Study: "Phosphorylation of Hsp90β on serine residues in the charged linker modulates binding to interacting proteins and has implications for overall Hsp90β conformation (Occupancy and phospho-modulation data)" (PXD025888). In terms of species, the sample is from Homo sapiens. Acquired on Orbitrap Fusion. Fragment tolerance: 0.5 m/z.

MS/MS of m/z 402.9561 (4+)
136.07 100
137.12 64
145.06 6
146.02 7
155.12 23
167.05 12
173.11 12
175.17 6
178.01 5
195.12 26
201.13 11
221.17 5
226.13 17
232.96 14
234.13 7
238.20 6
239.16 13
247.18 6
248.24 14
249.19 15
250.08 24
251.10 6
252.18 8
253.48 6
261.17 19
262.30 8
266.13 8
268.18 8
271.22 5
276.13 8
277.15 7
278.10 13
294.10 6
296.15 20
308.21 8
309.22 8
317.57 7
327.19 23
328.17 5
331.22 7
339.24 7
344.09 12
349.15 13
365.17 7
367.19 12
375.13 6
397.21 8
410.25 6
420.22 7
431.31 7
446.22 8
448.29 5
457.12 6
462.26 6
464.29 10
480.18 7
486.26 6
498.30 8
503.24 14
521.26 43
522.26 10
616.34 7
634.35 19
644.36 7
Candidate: MK[+8.0142]ETAENYLGHTAK[+8.0142], 99%
Elemental formula: C56[13C]12H109N15[15N]4O23S
Precursor mass error: +0.3 ppm
Intensity explained: 39%
Backbone bonds with an ion: 9 of 13
Organism: Homo sapiens
Order taken from the database: M1-K2, A5-Y8
Peak assignments:
* 155.12 = y1
* 226.13 = y2
* 327.19 = y3
* 464.29 = y4
* 521.26 = y5
* 634.35 = y6
* 268.18 = b2
* 397.21 = b3
* 498.30 = b4
* 446.22 = y4-H2O
* 503.24 = y5-H2O
* 616.34 = y6-H2O
* 250.08 = b2-H2O or b4++
* 136.07 = imm Y
* 522.26 = y5 M+1